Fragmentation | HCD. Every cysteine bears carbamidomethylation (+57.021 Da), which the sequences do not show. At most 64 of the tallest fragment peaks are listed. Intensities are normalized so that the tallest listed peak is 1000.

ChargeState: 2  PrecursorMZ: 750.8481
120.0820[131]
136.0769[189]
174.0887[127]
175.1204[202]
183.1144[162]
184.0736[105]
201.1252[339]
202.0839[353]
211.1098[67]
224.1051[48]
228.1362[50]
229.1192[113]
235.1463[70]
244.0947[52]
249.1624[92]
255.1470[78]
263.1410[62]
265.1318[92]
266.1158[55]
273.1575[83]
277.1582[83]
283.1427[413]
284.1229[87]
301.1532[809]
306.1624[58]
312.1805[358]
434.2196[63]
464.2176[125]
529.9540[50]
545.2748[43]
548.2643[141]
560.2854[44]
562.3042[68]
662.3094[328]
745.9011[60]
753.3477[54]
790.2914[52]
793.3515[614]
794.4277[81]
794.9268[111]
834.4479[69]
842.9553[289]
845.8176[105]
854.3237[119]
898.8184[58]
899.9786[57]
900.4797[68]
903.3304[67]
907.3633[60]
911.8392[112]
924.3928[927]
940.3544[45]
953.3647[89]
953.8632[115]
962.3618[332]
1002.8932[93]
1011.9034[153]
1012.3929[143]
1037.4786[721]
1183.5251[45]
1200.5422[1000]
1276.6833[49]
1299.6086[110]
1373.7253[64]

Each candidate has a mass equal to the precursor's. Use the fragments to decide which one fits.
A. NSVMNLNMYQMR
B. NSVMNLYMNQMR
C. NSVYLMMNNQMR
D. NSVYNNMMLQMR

Result: C, NSVYLMMNNQMR. Series b and y, matched ions: 7 for A, 8 for B, 13 for C and 9 for D.

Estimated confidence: firm, 99%
Labelled peaks:
175.12: y1
306.16: y2
434.22: y3
548.26: y4
662.31: y5
793.35: y6
924.39: y7
1037.48: y8
1200.54: y9
1299.61: y10
202.08: b2
301.15: b3
464.22: b4
907.36: y7-NH3
1183.53: y9-NH3
184.07: b2-H2O
283.14: b3-H2O
284.12: b3-NH3
174.09: a2
273.16: a3
235.15: VY-CO internal
249.16: YL-CO internal
263.14: VY internal
277.16: YL internal
136.08: imm Y